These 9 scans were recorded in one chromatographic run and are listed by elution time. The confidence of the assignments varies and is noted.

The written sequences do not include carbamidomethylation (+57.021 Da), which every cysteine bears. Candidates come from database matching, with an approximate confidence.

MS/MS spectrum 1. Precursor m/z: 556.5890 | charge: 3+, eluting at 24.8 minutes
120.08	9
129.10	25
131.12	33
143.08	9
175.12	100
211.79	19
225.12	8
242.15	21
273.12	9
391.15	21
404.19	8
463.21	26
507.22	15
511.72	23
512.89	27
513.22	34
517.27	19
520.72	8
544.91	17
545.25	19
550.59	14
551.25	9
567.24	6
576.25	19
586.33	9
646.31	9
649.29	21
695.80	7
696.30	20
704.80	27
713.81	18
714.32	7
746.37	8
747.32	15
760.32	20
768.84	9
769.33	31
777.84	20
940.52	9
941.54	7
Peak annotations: y1 = 175.12 | b2-NH3 = 225.12 | b2 = 242.15 | y2-NH3 = 273.12 | b6++ = 391.15 | y3 = 404.19 | b8++ = 511.72 | y4 = 517.27 | y8++ = 520.72 | precursor-H2O+++ = 550.59 | b9-H2O++ = 567.24 | b9++ = 576.25 | y5 = 646.31 | y10++ = 649.29 | y11-H2O++ = 704.80 | y11++ = 713.81 | b12++ = 747.32 | y12-H2O++ = 768.84 | y12-NH3++ = 769.33 | y12++ = 777.84
Sequence: LQEKEDLQELNDR and a calcium ion in place of two protons (+37.947 Da), position not fixed by the fragments
Match confidence: probable, 90%
Organism: Homo sapiens; Observed mass: 1666.745 Da

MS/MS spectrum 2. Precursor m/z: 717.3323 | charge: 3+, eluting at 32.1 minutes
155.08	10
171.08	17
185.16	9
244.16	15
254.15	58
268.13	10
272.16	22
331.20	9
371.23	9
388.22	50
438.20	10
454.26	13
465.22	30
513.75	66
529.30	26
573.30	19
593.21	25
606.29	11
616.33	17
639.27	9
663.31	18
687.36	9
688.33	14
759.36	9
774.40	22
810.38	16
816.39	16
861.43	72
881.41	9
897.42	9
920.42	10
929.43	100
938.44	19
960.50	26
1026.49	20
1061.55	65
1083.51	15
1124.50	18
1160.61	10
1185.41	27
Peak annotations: P[+15.9949]GP internal = 268.13 | y4 = 388.22 | P[+15.9949]GPP[+15.9949]G internal = 438.20 | y10++ = 465.22 | y11++ = 513.75 | y6 = 573.30 | y7 = 688.33 | y8 = 759.36 | y9 = 816.39 | y20++ = 897.42 | y10 = 929.43 | y11 = 1026.49 | y12 = 1083.51 | b13 = 1124.50
Sequence: GEP[+15.9949]GPP[+15.9949]GPAGFAGPP[+15.9949]GADGQP[+15.9949]GAK
Match confidence: outside chance, 30%
Observed mass: 2148.975 Da

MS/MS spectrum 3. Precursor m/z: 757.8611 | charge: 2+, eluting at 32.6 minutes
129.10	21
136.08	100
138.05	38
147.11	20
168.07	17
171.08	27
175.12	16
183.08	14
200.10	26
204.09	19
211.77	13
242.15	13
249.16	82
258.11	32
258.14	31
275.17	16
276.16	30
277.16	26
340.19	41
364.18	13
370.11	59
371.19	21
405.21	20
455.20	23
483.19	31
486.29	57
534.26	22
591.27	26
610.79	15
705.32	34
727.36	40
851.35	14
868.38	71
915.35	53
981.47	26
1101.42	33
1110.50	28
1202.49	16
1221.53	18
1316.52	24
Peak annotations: y1-H2O = 129.10 | imm(Y) = 136.08 | y1 = 147.11 | LQ internal = 242.15 | a2 = 249.16 | QE internal = 258.11 | y2-NH3 = 258.14 | y2 = 275.17 | b2 = 277.16 | LQE internal = 371.19 | b3 = 405.21 | b4 = 534.26 | y5 = 591.27 | y10-H2O++ = 610.79 | y6 = 705.32 | y7-NH3 = 851.35 | y7 = 868.38 | y8 = 981.47 | y9 = 1110.50 | y10-NH3 = 1221.53
Sequence: YLQEIYNSNN[+0.9840]QK
Match confidence: favoured, 65%
Close rivals: YLQEIYNSN[+0.9840]NQK - outside chance, 20%; YLQEIYNSNNQ[+0.9840]K - outside chance, 10%
Organism: Homo sapiens; Observed mass: 1513.708 Da

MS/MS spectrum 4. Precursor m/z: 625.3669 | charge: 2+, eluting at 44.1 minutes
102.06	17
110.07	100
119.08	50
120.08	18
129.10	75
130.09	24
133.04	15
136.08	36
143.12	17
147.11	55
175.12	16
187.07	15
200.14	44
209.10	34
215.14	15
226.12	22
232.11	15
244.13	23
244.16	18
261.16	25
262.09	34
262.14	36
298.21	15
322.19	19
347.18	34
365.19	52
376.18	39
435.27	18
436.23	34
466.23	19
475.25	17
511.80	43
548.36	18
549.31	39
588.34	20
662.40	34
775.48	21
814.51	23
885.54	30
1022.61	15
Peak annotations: imm(H) = 110.07 | y1-H2O = 129.10 | y1-NH3 = 130.09 | y1 = 147.11 | a2 = 200.14 | HA internal = 209.10 | y2-NH3 = 244.13 | y2 = 261.16 | ALI internal = 298.21 | LHA internal = 322.19 | b3-H2O = 347.18 | b3 = 365.19 | y3 = 376.18 | LHAL internal = 435.27 | b4 = 436.23 | y4 = 475.25 | y9++ = 511.80 | b5 = 549.31 | y5 = 588.34 | b6 = 662.40 | b7 = 775.48 | y7 = 814.51 | y8 = 885.54 | y9 = 1022.61
Sequence: NLHALILVN[+0.9840]NK
Match confidence: uncertain, 60%
Close rivals: NLHALILVNN[+0.9840]K - uncertain, 40%
Organism: Homo sapiens; Observed mass: 1248.719 Da

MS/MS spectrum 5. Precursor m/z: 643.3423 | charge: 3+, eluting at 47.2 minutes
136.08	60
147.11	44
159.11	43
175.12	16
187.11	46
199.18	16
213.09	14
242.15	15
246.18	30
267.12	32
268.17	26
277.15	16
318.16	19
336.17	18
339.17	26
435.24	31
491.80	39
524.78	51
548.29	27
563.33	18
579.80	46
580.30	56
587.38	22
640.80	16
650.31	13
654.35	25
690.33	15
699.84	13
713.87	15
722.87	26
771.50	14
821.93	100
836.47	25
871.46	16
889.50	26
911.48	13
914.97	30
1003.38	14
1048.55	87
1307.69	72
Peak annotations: y1 = 147.11 | a2 = 159.11 | b2 = 187.11 | y2 = 246.18 | b3-H2O = 268.17 | PTH-H2O internal = 318.16 | PTH internal = 336.17 | y16+++ = 548.29 | y13++ = 654.35 | y14-H2O++ = 713.87 | y14++ = 722.87 | y16++ = 821.93 | y17++ = 871.46 | y9 = 911.48 | y18++ = 914.97 | y13 = 1307.69
Sequence: VSVPTHPEAVGDASLTVVK and a sodium ion in place of a proton (+21.982 Da), position not fixed by the fragments
Match confidence: uncertain, 40%
Observed mass: 1927.005 Da

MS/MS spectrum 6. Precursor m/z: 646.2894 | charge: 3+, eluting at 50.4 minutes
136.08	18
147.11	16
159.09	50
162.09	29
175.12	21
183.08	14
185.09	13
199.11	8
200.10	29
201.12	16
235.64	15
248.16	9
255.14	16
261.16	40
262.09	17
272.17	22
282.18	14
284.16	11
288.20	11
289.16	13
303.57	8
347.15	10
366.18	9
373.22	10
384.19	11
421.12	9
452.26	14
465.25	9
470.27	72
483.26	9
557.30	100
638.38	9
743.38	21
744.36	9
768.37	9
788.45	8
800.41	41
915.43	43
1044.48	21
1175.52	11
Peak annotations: imm(W) = 159.09 | y1 = 175.12 | b2-NH3 = 183.08 | SP internal = 185.09 | PT internal = 199.11 | b2 = 200.10 | TV internal = 201.12 | y4++ = 235.64 | y2-NH3 = 255.14 | TC internal = 262.09 | y2 = 272.17 | y3 = 373.22 | b4-H2O = 384.19 | CME internal = 421.12 | y4-H2O = 452.26 | y4 = 470.27 | b5-H2O = 483.26 | y5 = 557.30 | y6 = 743.38 | y7 = 800.41 | y8 = 915.43 | y9 = 1044.48 | y10 = 1175.52
Sequence: AQTTVTCMEN[+0.9840]GWSPTPR
Match confidence: secure, 99%
Mods: deamidation on N10; Error: +0.5 ppm; Bonds covered: 11 of 16; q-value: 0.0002; Organism: Homo sapiens; Observed mass: 1935.846 Da

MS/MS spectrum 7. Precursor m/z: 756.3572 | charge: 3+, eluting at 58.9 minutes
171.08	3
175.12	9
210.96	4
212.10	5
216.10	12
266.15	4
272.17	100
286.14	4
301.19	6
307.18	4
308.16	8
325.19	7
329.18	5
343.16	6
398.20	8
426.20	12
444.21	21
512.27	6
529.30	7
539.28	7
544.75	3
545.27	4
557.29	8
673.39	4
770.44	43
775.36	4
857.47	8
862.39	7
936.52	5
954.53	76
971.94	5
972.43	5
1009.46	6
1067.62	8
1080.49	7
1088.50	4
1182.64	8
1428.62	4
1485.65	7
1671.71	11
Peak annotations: y1 = 175.12 | b2 = 212.10 | y2 = 272.17 | b3-H2O = 307.18 | b3-NH3 = 308.16 | b3 = 325.19 | PVSN internal = 398.20 | y5 = 545.27 | y7 = 775.36 | y8 = 862.39 | y19++ = 971.94 | y9 = 1009.46 | y10 = 1080.49 | b11 = 1088.50
Sequence: NPLGEGPVSNTVAFSTESADPR with a sodium ion in place of a proton (+21.982 Da) (unlocalised)
Match confidence: uncertain, 40%
Observed mass: 2266.050 Da

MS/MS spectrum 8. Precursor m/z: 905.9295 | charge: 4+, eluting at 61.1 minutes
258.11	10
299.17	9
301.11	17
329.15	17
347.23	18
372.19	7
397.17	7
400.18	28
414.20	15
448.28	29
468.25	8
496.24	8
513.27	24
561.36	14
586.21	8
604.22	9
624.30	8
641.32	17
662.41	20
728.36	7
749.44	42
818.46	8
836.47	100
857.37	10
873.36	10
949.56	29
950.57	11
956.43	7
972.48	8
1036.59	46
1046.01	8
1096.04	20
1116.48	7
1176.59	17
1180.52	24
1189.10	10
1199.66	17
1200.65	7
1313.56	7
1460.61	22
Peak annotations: QE internal = 258.11 | NAL internal = 299.17 | DNA internal = 301.11 | b3 = 329.15 | y3 = 347.23 | a4 = 372.19 | b4 = 400.18 | DNAL internal = 414.20 | y4 = 448.28 | b5-NH3 = 496.24 | b5 = 513.27 | y5 = 561.36 | b6-NH3 = 624.30 | b6 = 641.32 | y6 = 662.41 | b7 = 728.36 | y7 = 749.44 | y8-H2O = 818.46 | y8 = 836.47 | y9 = 949.56 | y18-NH3++ = 972.48 | y10 = 1036.59 | y20++ = 1096.04 | y22++ = 1189.10 | y11 = 1199.66 | b13-H2O = 1313.56
Sequence: VDNALQSGN[+0.9840]SQESVTEQDSKDSTYSLSSTLTLSK
Match confidence: uncertain, 60%
Close rivals: VDNALQSGNSQ[+0.9840]ESVTEQDSKDSTYSLSSTLTLSK - outside chance, 15%; VDNALQSGNSQESVTEQDSKDSTYSLSSTLTLSK with an M+1 precursor - outside chance, 5%
Observed mass: 3619.689 Da

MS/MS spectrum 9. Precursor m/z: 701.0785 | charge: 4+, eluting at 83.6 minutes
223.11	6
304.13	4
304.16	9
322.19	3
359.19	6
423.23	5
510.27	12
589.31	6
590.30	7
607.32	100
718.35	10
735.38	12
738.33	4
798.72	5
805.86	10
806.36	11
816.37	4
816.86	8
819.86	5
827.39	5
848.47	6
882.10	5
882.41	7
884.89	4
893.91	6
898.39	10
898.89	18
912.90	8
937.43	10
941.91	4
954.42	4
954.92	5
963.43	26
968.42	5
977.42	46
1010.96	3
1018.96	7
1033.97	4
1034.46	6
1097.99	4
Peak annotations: b3-H2O = 304.13 | y5++ = 304.16 | y2 = 322.19 | y6-H2O++ = 359.19 | y3 = 423.23 | y4 = 510.27 | y5-H2O = 589.31 | y5-NH3 = 590.30 | y5 = 607.32 | y6-NH3 = 718.35 | y6 = 735.38 | y7 = 848.47 | y16++ = 1018.96
Sequence: ASYSGVSLFSNPVQYWEIQPSTFR with a calcium ion in place of two protons (+37.947 Da) (unlocalised)
Match confidence: uncertain, 40%
Observed mass: 2800.285 Da

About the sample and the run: The sample originates from Homo sapiens. Recorded for this sample: material: aortic valve leaflet; extract: 4 M guanidine hydrochloride extract (core matrisome), deglycosylated. Cleaved with trypsin. These are HCD spectra acquired on Q Exactive HF.